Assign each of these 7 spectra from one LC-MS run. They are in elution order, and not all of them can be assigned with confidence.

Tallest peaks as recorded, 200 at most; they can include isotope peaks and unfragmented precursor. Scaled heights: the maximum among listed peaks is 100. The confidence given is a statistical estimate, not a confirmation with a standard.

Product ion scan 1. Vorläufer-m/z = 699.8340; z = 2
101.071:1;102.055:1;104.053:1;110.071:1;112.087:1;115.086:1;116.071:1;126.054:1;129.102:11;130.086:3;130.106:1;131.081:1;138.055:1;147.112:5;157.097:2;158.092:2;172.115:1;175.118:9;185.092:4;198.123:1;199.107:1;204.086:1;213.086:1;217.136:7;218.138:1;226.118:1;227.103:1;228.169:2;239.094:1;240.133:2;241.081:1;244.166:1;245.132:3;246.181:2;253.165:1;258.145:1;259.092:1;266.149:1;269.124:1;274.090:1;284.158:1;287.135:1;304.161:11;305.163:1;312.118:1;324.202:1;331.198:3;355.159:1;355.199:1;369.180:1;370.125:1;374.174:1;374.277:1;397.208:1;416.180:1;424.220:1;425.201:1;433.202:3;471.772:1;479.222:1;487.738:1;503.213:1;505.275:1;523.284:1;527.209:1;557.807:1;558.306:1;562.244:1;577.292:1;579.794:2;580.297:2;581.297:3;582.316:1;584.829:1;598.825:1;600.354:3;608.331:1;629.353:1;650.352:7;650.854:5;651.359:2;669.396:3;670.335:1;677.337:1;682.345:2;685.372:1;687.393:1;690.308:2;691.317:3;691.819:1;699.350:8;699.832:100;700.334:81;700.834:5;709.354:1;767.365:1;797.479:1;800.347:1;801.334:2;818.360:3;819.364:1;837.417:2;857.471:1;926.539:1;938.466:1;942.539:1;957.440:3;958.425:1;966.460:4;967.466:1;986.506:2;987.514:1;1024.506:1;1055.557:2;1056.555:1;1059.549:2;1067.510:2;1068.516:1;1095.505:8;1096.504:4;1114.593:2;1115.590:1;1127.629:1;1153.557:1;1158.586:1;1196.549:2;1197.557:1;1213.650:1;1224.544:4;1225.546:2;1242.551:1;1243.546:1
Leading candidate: (-17.03)-QEALRQQEEER
Estimated confidence: 99%
PTMs: cyclisation to pyroglutamate on the N-terminus
Calculated mass: 1397.6535 Da
Intensity explained: 70%
Taxon: Rattus norvegicus
Peak annotations:
699.832	precursor^2
700.334	precursor^2 isotope
304.161	y2
175.118	y1
1095.505	b9
700.834	precursor^2 2nd isotope
966.460	b8
1096.504	b9 isotope
1224.544	b10
957.440	y7-17
433.202	y3
818.360	y6
691.317	precursor-17^2
581.297	b5
1067.510	a9
1225.546	b10 isotope
579.794	y9^2
690.308	y5
580.297	y9^2 isotope
837.417	b7
1196.549	a10
158.092	y1-17
801.334	y6-17
312.118	b3
102.055	imm E
397.208	a4
819.364	y6 isotope
562.244	y4
938.466	a8
112.087	imm R-17
709.354	b6
241.081	b2
967.466	b8 isotope
101.071	imm Q
479.222	y7-17^2
691.819	precursor-17^2 isotope
1068.516	a9 isotope
1197.557	a10 isotope
287.135	y2-17
305.163	y2 isotope
1158.586	y9
487.738	y7^2
800.347	y6-18
425.201	b4
213.086	a2
416.180	y3-17

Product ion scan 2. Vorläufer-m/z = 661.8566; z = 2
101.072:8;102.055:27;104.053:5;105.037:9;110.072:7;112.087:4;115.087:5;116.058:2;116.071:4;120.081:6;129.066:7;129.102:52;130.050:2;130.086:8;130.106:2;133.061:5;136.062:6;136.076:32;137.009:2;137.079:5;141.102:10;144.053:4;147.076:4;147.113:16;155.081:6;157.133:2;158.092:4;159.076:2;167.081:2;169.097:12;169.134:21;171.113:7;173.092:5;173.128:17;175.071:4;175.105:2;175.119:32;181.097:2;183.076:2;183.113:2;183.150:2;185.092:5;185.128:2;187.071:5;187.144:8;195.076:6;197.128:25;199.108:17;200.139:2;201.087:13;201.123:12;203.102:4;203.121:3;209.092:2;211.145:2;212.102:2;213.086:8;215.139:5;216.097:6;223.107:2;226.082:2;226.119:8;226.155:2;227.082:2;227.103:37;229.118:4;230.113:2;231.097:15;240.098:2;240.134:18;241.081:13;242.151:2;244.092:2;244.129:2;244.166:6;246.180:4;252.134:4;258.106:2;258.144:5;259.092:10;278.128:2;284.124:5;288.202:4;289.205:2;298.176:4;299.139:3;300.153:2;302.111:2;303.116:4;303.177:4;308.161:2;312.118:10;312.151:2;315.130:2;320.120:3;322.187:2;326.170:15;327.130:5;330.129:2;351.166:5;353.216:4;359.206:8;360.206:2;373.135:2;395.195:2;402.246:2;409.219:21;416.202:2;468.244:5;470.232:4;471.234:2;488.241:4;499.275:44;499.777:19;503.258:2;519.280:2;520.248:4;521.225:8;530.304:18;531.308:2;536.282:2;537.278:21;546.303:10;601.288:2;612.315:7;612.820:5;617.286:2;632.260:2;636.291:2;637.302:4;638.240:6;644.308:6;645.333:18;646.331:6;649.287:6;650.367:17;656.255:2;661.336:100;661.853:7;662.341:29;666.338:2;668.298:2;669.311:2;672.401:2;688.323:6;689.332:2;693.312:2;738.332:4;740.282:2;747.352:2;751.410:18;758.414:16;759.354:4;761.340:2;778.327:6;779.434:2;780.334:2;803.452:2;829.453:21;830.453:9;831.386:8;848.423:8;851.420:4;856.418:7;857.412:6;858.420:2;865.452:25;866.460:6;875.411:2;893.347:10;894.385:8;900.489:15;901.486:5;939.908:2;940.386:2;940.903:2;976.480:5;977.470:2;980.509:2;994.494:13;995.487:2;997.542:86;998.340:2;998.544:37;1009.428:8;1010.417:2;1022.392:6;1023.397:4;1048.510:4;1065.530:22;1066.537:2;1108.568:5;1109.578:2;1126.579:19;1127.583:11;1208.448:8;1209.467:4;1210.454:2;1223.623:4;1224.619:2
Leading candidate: VPEPAALDQVQR
Estimated confidence: 99%
PTMs: none
Calculated mass: 1321.6990 Da
Intensity explained: 33%
Taxon: Macaca mulatta
Peak annotations:
997.542	y9
499.275	y9^2
998.544	y9 isotope
175.119	y1
102.055	imm E
197.128	b2
169.134	a2
829.453	y7
499.777	y9^2 isotope
1126.579	y10
530.304	y4
240.134	int. PAA
645.333	y5
758.414	y6
900.489	y8
326.170	b3
1127.583	y10 isotope
830.453	y7 isotope
101.072	imm Q
661.853	precursor^2
646.331	y5 isotope
901.486	y8 isotope
1108.568	y10-18
468.244	int. PAALD
158.092	y1-17
353.216	int. PAAL
303.177	y2
298.176	a3
112.087	imm R-17
531.308	y4 isotope
308.161	b3-18
395.195	int. PEPA
1109.578	y10-18 isotope
300.153	int. ALD
402.246	y3
980.509	y9-17

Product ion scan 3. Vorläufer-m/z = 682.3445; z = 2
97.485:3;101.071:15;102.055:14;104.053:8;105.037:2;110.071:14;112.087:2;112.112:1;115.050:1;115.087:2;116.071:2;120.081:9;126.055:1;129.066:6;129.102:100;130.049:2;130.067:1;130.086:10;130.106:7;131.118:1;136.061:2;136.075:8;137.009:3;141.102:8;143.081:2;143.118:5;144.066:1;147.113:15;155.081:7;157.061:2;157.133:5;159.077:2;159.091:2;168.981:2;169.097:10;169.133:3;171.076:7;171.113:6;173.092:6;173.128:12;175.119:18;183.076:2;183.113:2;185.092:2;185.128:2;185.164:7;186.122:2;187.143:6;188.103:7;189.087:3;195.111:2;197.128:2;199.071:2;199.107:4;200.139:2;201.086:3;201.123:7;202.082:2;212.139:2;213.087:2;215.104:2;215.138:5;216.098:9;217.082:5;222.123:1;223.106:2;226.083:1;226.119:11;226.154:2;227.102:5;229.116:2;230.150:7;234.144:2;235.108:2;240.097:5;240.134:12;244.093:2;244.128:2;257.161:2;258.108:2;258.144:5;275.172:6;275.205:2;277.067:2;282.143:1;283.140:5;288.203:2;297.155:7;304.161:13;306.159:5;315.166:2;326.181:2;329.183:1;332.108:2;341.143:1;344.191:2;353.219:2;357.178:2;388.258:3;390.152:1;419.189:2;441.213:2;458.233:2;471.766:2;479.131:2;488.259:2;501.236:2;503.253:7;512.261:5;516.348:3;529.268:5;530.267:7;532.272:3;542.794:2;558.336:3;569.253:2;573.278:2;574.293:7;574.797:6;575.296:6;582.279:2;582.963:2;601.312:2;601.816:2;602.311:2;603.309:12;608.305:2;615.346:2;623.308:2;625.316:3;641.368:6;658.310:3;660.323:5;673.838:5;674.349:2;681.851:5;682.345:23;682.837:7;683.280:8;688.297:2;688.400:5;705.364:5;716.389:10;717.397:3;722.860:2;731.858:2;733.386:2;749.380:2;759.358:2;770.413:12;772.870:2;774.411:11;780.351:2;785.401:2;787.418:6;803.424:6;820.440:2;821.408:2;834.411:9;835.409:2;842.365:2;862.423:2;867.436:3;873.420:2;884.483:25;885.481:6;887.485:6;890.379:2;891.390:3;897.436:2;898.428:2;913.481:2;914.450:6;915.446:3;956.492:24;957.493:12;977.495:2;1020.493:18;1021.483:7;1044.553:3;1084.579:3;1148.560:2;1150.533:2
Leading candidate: NTKWEM(+15.99)AAQLR
Estimated confidence: 90%
PTMs: oxidation on M6
Calculated mass: 1362.6714 Da
Intensity explained: 23%
Peak annotations:
956.492	y8-64
682.345	precursor^2
175.119	y1
1020.493	y8
101.071	imm Q
102.055	imm E
957.493	y8-64 isotope
770.413	y7-64
216.098	b2
834.411	y7
104.053	imm M
188.103	a2
530.267	b4
641.368	y6-64
705.364	y6
512.261	b4-18
673.838	precursor-17^2
558.336	y5
625.316	y10^2
199.071	b2-17
159.091	imm W
326.181	b3-18
288.203	y2
112.087	imm R-17
835.409	y7 isotope
344.191	b3

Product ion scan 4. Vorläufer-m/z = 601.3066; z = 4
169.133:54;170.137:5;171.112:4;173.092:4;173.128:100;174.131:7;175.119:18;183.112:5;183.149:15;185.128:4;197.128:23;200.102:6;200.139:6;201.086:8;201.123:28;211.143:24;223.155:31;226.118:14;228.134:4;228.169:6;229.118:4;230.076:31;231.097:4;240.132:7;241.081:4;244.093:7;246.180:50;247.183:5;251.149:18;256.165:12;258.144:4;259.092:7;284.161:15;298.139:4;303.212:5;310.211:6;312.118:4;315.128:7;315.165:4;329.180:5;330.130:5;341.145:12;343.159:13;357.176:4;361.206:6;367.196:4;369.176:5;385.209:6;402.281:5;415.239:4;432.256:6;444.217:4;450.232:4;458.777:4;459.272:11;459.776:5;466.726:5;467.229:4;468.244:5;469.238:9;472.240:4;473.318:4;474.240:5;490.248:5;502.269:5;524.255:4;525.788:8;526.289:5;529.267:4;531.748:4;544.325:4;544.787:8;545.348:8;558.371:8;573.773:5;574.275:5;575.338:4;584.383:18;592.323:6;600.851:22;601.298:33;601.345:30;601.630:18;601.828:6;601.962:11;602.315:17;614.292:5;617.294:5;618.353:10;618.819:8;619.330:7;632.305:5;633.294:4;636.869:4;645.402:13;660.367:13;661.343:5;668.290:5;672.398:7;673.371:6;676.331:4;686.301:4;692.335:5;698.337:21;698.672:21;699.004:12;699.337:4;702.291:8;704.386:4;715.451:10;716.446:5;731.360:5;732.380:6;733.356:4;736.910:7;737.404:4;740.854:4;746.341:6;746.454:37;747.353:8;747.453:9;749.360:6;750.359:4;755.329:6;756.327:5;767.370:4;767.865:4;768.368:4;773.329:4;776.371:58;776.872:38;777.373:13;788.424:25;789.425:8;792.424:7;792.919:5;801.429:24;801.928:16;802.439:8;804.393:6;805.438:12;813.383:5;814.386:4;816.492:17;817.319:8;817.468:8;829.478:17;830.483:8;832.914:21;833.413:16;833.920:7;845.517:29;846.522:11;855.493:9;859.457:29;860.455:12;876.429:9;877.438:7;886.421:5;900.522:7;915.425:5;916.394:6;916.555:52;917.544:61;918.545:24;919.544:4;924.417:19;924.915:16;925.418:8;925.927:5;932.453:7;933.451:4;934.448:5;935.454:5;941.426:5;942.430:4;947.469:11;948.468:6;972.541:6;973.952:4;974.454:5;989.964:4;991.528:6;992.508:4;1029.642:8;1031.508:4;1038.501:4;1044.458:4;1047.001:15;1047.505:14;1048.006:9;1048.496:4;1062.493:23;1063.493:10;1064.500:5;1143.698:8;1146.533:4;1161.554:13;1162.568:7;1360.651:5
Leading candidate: IPVPQDKYTAQVDAEEKEDVK
Estimated confidence: 99%
PTMs: none
Calculated mass: 2401.2013 Da
Intensity explained: 16%
Taxon: Macaca mulatta
Peak annotations:
246.180	y2
211.143	b2
1062.493	y9
698.337	y18^3
698.672	y18^3 isotope
1047.001	y18^2
183.149	a2
1047.505	y18^2 isotope
1161.554	y10
699.004	y18^3 2nd isotope
947.469	y8
1063.493	y9 isotope
876.429	y7
1048.006	y18^2 2nd isotope
877.438	y7 isotope
310.211	b3
228.169	y2-18
948.468	y8 isotope
361.206	y3
934.448	y16^2
731.360	y13^2
247.183	y2 isotope
490.248	y4
1360.651	y12
1064.500	y9 2nd isotope
474.240	y8^2
531.748	y9^2
699.337	y18^3 3rd isotope
989.964	y17-17^2
1038.501	y18-17^2
472.240	y4-18

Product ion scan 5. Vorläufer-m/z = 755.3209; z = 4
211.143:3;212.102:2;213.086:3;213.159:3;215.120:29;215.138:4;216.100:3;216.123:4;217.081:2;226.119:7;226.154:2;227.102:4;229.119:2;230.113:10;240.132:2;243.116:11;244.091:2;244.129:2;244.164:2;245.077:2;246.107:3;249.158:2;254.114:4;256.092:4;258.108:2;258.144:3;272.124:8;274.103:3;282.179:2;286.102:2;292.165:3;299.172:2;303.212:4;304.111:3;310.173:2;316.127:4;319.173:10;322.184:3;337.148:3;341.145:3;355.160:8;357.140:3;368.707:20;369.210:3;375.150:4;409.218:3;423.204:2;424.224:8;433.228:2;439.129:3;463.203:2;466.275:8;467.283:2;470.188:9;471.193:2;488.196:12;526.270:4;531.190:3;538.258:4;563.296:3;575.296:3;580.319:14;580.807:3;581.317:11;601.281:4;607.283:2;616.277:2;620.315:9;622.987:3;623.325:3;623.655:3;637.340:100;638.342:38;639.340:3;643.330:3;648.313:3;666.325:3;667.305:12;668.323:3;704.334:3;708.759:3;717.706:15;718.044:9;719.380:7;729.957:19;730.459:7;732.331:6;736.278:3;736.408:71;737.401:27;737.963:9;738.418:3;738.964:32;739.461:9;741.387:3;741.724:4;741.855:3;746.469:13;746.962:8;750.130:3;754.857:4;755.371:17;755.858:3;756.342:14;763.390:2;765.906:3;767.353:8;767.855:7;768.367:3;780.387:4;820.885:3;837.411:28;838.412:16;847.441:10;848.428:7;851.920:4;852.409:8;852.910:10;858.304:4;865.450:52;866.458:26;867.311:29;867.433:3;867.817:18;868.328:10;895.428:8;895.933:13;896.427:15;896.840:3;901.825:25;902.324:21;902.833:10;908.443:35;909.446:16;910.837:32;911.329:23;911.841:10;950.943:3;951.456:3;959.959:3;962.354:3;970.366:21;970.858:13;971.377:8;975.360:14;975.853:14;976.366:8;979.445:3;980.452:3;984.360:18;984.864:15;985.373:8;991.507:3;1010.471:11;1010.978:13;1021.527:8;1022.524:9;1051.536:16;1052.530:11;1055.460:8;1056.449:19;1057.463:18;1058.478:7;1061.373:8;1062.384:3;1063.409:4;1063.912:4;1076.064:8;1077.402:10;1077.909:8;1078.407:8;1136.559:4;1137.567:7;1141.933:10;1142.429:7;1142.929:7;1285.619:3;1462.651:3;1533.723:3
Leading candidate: SGSY(+79.97)DEASLAPEETTDSFWEVGNYKR
Estimated confidence: 25%
Close rivals: SGSYDEAS(+79.97)LAPEETTDSFWEVGNYKR, probability 25%; SGS(+79.97)YDEASLAPEETTDSFWEVGNYKR, probability 20%; S(+79.97)GSYDEASLAPEETTDSFWEVGNYKR, probability 20%
Taxon: Macaca mulatta
Peak annotations under the best match:
637.340	y5
736.408	y6
865.450	y7
638.342	y5 isotope
866.458	y7 isotope
368.707	y6^2
1051.536	y8
580.319	y4
1052.530	y8 isotope
847.441	y7-18
319.173	y5^2
620.315	y5-17
767.353	y20^3
424.224	y7-18^2
1061.373	b10
466.275	y3
719.380	y6-17
848.428	y7-17
526.270	y8^2
303.212	y2
369.210	int. SLAP
979.445	y16^2
1285.619	y10
563.296	y4-17
1062.384	b10 isotope
639.340	y5 2nd isotope
304.111	int. TDS
282.179	int. LAP
467.283	y3 isotope
433.228	y7^2
286.102	int. TDS-18

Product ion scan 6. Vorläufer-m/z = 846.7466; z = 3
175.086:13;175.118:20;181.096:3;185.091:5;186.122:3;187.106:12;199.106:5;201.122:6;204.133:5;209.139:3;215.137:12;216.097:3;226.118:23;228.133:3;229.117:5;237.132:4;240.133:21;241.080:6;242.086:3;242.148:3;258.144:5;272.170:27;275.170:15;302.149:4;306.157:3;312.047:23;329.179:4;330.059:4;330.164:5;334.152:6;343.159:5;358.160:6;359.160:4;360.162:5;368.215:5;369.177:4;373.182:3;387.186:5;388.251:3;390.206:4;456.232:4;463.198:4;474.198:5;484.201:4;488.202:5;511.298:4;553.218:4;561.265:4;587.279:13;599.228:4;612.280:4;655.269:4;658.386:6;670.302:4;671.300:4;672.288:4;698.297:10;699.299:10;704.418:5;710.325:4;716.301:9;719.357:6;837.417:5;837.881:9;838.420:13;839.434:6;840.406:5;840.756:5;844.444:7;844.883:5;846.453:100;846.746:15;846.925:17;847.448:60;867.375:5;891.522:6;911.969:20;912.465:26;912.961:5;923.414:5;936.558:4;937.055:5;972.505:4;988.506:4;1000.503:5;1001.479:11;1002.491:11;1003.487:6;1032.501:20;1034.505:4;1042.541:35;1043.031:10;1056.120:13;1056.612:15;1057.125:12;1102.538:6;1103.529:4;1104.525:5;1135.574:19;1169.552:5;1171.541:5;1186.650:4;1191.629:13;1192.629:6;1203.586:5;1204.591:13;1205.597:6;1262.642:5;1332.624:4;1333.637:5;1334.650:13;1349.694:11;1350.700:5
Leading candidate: EKEDDVPQFTSAGENFDKLIAGK
Estimated confidence: 90%
PTMs: none
Calculated mass: 2537.2286 Da
Intensity explained: 23%
Peak annotations:
912.465	y17^2 isotope
240.133	b2-18
911.969	y17^2
846.746	precursor^3
275.170	y3
1191.629	y11
187.106	y2-17
1349.694	y13
698.297	b6-18
716.301	b6
891.522	y8
1192.629	y11 isotope
258.144	b2
1350.700	y13 isotope
387.186	b3
923.414	b8-18
185.091	b3-18^2
204.133	y2
912.961	y17^2 2nd isotope
369.177	b3-18
561.265	int. PQFTS
484.201	b4-18
599.228	b5-18
242.148	int. IAG
373.182	int. PQF
388.251	y4
186.122	y2-18
216.097	int. SAG

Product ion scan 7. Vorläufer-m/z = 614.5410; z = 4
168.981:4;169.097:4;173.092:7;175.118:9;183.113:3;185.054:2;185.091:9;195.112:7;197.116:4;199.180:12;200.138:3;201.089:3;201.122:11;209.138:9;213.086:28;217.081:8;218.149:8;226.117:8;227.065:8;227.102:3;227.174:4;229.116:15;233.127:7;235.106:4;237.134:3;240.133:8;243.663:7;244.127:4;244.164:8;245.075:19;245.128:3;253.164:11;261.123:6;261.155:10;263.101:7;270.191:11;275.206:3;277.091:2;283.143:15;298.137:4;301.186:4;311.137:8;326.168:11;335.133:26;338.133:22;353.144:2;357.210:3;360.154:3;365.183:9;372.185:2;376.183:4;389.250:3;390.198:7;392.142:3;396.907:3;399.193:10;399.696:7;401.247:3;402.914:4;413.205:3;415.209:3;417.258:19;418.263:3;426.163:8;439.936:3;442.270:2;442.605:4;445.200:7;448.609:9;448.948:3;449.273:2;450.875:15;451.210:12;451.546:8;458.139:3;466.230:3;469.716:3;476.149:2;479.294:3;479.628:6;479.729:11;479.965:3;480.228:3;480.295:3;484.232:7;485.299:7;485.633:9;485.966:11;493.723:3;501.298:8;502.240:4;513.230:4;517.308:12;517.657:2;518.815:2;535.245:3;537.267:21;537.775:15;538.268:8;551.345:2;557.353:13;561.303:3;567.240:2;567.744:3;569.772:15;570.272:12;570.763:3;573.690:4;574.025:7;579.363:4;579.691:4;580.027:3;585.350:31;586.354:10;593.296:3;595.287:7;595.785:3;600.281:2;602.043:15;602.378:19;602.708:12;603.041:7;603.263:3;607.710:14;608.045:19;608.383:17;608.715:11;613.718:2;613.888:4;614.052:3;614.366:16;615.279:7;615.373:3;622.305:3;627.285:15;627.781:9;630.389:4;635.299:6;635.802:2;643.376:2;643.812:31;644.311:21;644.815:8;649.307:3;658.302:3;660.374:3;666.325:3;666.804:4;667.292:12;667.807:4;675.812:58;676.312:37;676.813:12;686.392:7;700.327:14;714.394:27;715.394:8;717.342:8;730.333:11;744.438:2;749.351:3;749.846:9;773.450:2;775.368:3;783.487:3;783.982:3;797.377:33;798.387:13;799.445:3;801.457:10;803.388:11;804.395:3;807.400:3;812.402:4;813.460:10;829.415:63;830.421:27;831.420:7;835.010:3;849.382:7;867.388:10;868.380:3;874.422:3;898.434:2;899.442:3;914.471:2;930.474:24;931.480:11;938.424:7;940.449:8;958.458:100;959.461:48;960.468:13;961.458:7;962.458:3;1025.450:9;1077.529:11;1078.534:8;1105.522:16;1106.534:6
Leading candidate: LRFPAEDEFPDLSAHNNHM(+15.99)AK
Estimated confidence: 99%
PTMs: oxidation on M19
Calculated mass: 2454.1386 Da
Intensity explained: 55%
Taxon: Macaca mulatta
Peak annotations:
958.458	b8
829.415	b7
675.812	y12^2
959.461	b8 isotope
676.312	y12^2 isotope
643.812	y12-64^2
585.350	b5
213.086	int. PD
830.421	b7 isotope
714.394	b6
644.311	y12-64^2 isotope
245.075	int. ED
417.258	b3
1105.522	b9
537.775	y10-64^2
450.875	y12^3
569.772	y10^2
229.116	int. DL
627.285	y11^2
557.353	a5
960.468	b8 2nd isotope
570.272	y10^2 isotope
451.210	y12^3 isotope
676.813	y12^2 2nd isotope
667.292	y12-17^2
803.388	y7-64
479.729	b8^2
326.168	int. PDL
253.164	b2-17
270.191	b2
1077.529	a9
201.122	y2-17
730.333	y6
867.388	y7
586.354	b5 isotope
365.183	y3
1025.450	y9
185.091	int. PD-28
218.149	y2
227.065	int. ED-18
715.394	b6 isotope
717.342	y13-64^2
1078.534	a9 isotope
217.081	int. ED-28
644.815	y12-64^2 2nd isotope
451.546	y12^3 2nd isotope
940.449	b8-18
961.458	y9-64
938.424	y8
831.420	b7 2nd isotope
484.232	y4-18
686.392	a6
595.287	y11-64^2
1106.534	b9 isotope
812.402	b7-17
513.230	y9^2
298.137	int. PAE
301.186	y3-64
502.240	y4
666.804	y12-18^2
169.097	int. PA
874.422	y8-64
595.785	y11-64^2 isotope
392.142	int. DEF
245.128	int. FP
200.138	y2-18
418.263	b3 isotope
480.228	b8^2 isotope
804.395	y7-64 isotope
749.351	y13^2
360.154	int. FPD
962.458	y9-64 isotope
666.325	y6-64
415.209	b7^2
469.716	y8^2

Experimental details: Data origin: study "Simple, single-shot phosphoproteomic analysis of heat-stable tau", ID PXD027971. Species in the dataset: Macaca mulatta and Rattus norvegicus. Recorded for this sample: material: dorsolateral prefrontal cortex; time: 28.6 years of age; age group: aged; extract: heat-stable fraction, total lysate (unenriched). Proteolysis was carried out with trypsin. Instrument of acquisition: Q Exactive.